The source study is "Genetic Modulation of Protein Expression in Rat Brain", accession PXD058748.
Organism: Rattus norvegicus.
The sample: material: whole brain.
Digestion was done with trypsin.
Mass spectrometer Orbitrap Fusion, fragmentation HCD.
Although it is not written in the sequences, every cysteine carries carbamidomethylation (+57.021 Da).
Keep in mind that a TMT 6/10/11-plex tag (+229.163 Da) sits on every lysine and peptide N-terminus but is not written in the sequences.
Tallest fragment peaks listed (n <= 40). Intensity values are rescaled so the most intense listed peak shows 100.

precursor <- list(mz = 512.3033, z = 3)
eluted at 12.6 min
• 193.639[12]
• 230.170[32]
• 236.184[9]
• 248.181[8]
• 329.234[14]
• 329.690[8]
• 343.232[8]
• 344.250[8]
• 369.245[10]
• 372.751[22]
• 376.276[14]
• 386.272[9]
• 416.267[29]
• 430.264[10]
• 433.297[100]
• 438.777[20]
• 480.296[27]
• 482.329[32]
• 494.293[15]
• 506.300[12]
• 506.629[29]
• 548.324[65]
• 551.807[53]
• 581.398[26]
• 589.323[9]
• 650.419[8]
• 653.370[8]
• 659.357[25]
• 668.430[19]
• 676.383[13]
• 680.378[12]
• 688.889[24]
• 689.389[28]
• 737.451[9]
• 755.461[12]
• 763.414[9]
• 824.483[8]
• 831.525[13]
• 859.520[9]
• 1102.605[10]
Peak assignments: 376.276: y1 | 433.297: y2 | 548.324: y3 | 676.383: y4 | 763.414: y5 | 386.272: b1 | 193.639: b1^2+ | 343.232: b4^2+ | 859.520: b6 | 430.264: b6^2+ | 494.293: b7^2+ | 1102.605: b8 | 551.807: b8^2+ | 416.267: y2-NH3 | 659.357: y4-NH3 | 329.690: y4-H2O^2+ | 482.329: b2-NH3 | 581.398: b3-NH3 | 668.430: b4-NH3 | 755.461: b5-NH3 | 831.525: a6 | 506.300: parent-H2O^3+ | 506.629: parent-NH3^3+ | 230.170: intact tag
Best hit: RIVSSSQDGK
Match confidence: almost certain, 99%
Theoretical neutral mass: 1533.8881 Da
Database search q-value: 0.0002
Source protein: Guanine nucleotide-binding protein subunit beta-5 (Gnb5, P62882)
Taxon: Rattus norvegicus
Observed mass: 1533.888 Da